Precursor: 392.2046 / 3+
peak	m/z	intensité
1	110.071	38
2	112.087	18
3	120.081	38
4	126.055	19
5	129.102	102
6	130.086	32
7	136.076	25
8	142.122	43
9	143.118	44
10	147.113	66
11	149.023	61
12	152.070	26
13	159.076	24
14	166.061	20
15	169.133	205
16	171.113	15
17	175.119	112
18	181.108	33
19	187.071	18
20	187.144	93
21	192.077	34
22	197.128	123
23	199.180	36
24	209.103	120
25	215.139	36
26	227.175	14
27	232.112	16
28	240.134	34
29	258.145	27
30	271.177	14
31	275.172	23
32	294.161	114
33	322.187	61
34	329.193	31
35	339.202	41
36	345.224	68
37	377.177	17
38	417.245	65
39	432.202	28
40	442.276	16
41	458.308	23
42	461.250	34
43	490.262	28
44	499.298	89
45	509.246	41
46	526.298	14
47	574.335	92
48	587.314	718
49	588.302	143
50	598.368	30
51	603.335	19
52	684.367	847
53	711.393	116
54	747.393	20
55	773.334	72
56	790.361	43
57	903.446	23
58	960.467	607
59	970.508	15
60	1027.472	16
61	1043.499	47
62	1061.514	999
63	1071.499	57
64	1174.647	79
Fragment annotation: 175.119 (y1 +R); 432.202 (y3 +PC[+57.0215]); 588.302 (y4 +R); 790.361 (y6 +SD); 903.446 (y7 +L); 960.467 (y8 +G); 1061.514 (y9 +T); 215.139 (b2 +IT); 773.334 (y6-NH3); 1043.499 (y9-H2O); 197.128 (b2-H2O); 187.144 (a2); 143.118 (int. GL-CO); 159.076 (int. TG); 171.113 (int. GL); 240.134 (int. GLS-H2O); 258.145 (int. GLS); 112.087 (immonium R-NH3)
Putative peptide: ITGLSDRPC[+57.0215]R - 99%
Modifications: carbamidomethylation on C9
Calculated mass: 1173.5924 Da
Matched intensity: 41%
Cleavages seen: 7 of 9
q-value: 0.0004
Observed mass: 1173.592 Da
Order not shown by the fragments: S5-D6, P8-C9

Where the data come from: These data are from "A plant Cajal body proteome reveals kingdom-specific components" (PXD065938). The sample was obtained from Nicotiana benthamiana. Recorded for this sample: material: leaf nuclear fractions and isolated Cajal bodies; extract: fluorescence-activated sorted nuclei and particles, crosslink reversed; method: label-free, Orbitrap Exploris 480, top20 HCD; pooled peak list. Digest: trypsin. The peak lists were processed by MaxQuant, which moves fragments of known charge to their 1+ m/z.